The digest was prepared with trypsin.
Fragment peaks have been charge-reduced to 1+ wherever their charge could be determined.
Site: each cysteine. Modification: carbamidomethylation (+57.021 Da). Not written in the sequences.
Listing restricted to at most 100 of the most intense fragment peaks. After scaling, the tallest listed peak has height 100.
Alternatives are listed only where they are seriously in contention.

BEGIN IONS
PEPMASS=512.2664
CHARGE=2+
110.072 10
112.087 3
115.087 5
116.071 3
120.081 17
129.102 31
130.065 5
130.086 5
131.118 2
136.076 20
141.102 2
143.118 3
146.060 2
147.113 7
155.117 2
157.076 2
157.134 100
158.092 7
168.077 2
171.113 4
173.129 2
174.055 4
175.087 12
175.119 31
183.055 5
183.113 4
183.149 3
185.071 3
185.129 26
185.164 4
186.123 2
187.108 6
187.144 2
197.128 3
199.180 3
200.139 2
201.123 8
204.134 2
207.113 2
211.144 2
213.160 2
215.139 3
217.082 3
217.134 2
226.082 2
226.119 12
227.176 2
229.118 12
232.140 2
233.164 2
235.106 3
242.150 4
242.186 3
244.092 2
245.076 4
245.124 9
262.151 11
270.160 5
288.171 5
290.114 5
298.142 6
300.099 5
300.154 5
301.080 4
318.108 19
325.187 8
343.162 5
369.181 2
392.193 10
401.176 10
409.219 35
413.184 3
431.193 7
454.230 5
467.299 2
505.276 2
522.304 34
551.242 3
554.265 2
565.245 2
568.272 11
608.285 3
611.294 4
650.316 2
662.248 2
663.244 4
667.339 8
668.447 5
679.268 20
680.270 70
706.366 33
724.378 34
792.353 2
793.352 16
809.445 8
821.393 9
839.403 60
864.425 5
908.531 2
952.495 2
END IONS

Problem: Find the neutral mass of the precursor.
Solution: The neutral mass is 1022.518 Da, from (m/z − 1.00728) × 2.

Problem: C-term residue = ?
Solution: Arginine (R)

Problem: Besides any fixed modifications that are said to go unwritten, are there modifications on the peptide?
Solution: Yes, the peptide bears oxidation on W4.

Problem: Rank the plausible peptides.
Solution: ALDW(ox)IFSR
Confidence: highly likely

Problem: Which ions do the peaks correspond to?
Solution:
- 112.087: imm R-NH3
- 120.081: imm F
- 157.134: a2
- 158.092: y1-NH3
- 175.119: y1
- 185.129: b2
- 201.123: int. LD-CO
- 207.113: int. FS-CO
- 229.118: int. LD
- 235.106: int. FS
- 245.124: y2-NH3
- 262.151: y2
- 290.114: int. DW(ox)-CO
- 300.154: b3
- 318.108: int. DW(ox)
- 392.193: y3-NH3
- 409.219: y3
- 431.193: int. LDW(ox)
- 505.276: y4-NH3
- 522.304: y4
- 706.366: y5-H2O
- 724.378: y5
- 821.393: y6-H2O
- 839.403: y6
- 952.495: y7

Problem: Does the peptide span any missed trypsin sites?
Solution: Zero missed sites.